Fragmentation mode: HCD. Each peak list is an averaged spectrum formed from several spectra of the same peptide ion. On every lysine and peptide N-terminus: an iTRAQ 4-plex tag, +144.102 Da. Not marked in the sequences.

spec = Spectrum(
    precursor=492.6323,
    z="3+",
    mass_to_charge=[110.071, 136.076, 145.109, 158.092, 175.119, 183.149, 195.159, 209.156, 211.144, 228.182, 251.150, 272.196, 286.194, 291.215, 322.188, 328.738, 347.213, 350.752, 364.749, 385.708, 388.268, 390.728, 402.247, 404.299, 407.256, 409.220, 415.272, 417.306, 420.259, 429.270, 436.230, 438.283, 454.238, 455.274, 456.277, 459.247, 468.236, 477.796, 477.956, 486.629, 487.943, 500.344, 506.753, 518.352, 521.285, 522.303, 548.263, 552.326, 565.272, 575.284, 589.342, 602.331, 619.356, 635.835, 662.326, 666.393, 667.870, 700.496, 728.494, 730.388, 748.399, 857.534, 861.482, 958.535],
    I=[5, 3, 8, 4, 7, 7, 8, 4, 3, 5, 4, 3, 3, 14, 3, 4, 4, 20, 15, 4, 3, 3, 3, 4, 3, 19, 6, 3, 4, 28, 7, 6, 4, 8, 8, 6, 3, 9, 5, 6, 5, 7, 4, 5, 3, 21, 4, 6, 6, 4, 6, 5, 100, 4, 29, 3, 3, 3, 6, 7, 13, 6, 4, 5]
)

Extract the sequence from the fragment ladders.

Neutral precursor mass: 1474.875 Da, from m/z 492.6323 at charge 3+.

The y series is read from the C-terminus and starts from water plus a proton (19.018):
y1 175.119: +156.101 = R
y2 322.188: +147.069 = F
y3 409.220: +87.032 = S
y4 522.303: +113.083 = L/I
y5 619.356: +97.053 = P
y6 748.399: +129.043 = E
y7 861.482: +113.083 = L/I
y8 958.535: +97.053 = P
What is left from the last y ion to MH+: 517.35 = a gap (could be K(+144.10) + T, after taking off the terminal +144.10, in either order)

The b series goes from the N-terminus, and its starting value is a proton (1.007):
b1 417.306: +416.299 = K(+144.10) with the terminal +144.10
b2 518.352: +101.046 = T
b4 728.494: +210.142 = a gap (could be L/I + P, in either order)
b5 857.534: +129.040 = E

So the match is KTPLEPLSFR, and its mass works out to 1474.875 Da. The steps do not tell L from I, so the letters chosen there are not shown by the ladders.

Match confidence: near certain
Matched peaks:
tag ion 145.109
y1-NH3 158.092
y1 175.119
internal PL-CO 183.149
b1++ 209.156
internal PL 211.144
y2 322.188
b4++ 364.749
y3 409.220
b1 417.306
b5++ 429.270
b6++ 477.796
precursor-H2O+++ 486.629
b2-H2O 500.344
b2 518.352
y9-H2O++ 521.285
y4 522.303
y5-NH3 602.331
y5 619.356
a4 700.496
b4 728.494
y6-H2O 730.388
y6 748.399
b5 857.534
y7 861.482
y8 958.535